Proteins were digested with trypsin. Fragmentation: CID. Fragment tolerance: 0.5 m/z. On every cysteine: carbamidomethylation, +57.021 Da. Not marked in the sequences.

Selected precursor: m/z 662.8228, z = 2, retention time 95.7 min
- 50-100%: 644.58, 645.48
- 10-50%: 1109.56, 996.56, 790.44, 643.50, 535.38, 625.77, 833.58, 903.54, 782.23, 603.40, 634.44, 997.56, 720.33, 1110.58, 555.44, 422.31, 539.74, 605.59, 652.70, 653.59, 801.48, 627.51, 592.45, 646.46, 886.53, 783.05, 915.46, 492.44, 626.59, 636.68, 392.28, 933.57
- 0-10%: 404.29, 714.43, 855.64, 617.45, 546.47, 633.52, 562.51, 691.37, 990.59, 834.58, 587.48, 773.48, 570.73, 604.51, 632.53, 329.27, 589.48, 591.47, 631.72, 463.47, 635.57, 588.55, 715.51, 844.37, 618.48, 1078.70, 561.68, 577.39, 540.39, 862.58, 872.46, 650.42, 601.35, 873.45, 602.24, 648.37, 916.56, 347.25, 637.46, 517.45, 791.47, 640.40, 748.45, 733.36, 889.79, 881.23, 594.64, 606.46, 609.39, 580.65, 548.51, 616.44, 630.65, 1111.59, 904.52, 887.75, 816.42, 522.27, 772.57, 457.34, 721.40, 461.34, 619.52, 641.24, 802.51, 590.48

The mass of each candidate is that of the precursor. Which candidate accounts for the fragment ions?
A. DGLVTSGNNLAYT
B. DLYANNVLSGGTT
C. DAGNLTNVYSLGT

B

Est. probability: 0.99
Marked peaks:
b7	790.44
y6	535.38
b8	903.54
y7	634.44
y5	422.31
b8-NH3	886.53
b3	392.28
y10	933.57
y5-H2O	404.29
b6	691.37
b9	990.59
y7 iso1	635.57
b5	577.39
y9	862.58
b7 iso1	791.47
y8	748.45
y7-H2O	616.44
b8 iso1	904.52